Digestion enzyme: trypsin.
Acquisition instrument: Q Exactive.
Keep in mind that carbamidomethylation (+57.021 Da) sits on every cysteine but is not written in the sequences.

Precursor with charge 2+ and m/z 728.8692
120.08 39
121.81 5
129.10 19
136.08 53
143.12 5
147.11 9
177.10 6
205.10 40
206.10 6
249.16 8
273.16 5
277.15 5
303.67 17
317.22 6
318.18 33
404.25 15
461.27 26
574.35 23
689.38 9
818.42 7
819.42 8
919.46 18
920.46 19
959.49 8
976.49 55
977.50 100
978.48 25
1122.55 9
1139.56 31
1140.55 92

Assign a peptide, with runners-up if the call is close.
FGIYGTEDLGSGLK
Confidence: 99%

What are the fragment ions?
y10 976.49 | immonium Y 136.08 | b2 205.10 | immonium F 120.08 | b3 318.18 | y11 1139.56 | y5 461.27 | y6 574.35 | y1-H2O 129.10 | y9 919.46 | y4 404.25 | y1 147.11 | y7 689.38 | IY-CO internal 249.16 | y8 818.42 | y3 317.22 | a2 177.10 | b2 13C 206.10 | IY internal 277.15